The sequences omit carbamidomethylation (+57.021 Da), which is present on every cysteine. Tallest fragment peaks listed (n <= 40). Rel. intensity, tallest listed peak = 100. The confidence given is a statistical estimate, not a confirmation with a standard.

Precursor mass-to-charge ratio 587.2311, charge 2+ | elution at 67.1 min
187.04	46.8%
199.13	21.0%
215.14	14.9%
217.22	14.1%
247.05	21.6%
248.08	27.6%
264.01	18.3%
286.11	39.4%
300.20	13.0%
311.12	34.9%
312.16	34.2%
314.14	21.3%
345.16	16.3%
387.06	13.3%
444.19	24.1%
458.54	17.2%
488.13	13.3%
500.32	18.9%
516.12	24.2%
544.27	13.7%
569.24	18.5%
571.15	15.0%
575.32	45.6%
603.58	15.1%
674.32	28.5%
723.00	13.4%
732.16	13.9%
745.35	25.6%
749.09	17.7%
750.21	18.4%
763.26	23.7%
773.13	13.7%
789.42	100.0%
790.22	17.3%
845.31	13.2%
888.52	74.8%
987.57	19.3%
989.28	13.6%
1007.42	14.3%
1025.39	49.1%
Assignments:
264.01	y2 +NM
571.15	y4 +CF
387.06	b4
516.12	b5 +E
763.26	b7 +SC
247.05	y2-17
745.35	b7-18
1007.42	b9-17
Leading candidate: LGTDESCFNM (80%)
Precursor neutral mass: 1172.448 Da

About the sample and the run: Sample: Mus musculus. Experimental condition: material: oncogene-expressing (E1A, HRas G12V) mouse embryonic fibroblasts; genotype: control shRNA (Renilla); medium: DMEM with 10% FBS. The protein sample was treated with trypsin for digestion. Acquisition details: instrument Orbitrap Eclipse, fragmentation HCD. Fragment tolerance: 0.5 m/z.